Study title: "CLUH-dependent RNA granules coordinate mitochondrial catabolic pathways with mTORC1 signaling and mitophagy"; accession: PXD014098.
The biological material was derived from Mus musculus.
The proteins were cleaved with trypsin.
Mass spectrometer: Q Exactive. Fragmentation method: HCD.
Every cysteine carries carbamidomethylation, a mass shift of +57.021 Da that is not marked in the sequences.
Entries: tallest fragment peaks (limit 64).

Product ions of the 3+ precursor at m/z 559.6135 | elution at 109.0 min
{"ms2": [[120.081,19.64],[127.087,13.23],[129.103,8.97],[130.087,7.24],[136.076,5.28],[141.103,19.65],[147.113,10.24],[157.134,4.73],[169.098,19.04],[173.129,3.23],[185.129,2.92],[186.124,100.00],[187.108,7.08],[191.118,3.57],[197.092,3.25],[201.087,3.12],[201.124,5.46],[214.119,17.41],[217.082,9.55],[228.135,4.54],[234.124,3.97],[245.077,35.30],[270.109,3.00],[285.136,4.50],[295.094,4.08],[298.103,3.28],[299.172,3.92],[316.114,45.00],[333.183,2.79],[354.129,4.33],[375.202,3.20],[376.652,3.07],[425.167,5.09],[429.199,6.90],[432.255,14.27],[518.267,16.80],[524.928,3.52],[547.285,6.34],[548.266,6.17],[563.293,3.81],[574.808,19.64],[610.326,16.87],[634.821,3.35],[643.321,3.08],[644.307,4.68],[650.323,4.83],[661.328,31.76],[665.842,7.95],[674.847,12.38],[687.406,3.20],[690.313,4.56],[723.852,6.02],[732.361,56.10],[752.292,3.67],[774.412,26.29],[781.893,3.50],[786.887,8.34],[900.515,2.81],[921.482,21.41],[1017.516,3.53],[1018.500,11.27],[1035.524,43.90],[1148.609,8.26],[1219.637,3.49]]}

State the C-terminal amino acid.
K (lysine).

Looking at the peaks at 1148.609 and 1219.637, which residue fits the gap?
Gap 71.028: alanine (A), residue mass 71.037.

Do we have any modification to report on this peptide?
No, none to report.

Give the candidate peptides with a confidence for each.
NVDEAINFINDREK (very high)

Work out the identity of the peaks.
imm. F 120.081, y1-H2O 129.103, y1-NH3 130.087, y1 147.113, AI-CO internal 157.134, AI internal 185.129, a2 186.124, b2-NH3 197.092, EA internal 201.087, b2 214.119, DE-CO internal 217.082, IN internal 228.135, DE internal 245.077, DEA-H2O internal 298.103, AIN internal 299.172, DEA internal 316.114, INF internal 375.202, DEAI internal 429.199, y3 432.255, y8++ 518.267, y4 547.285, y9++ 574.808, y10++ 610.326, y5-H2O 643.321, y5-NH3 644.307, y5 661.328, y11-H2O++ 665.842, y11++ 674.847, y12-NH3++ 723.852, y12++ 732.361, y6 774.412, y13++ 781.893, y7 921.482, y8-H2O 1017.516, y8-NH3 1018.500, y8 1035.524, y9 1148.609, y10 1219.637

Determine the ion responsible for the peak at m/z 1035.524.
Assignment for m/z 1035.524: y8, i.e. the last 8 residues (NFINDREK), charge 1+.

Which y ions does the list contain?
y1, y3, y4, y5, y6, y7, y8, y9, y10, y11, y12 and y13.

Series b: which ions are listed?
b2.

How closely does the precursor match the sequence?
The theoretical m/z is 559.6128, which gives an error of +1.3 ppm.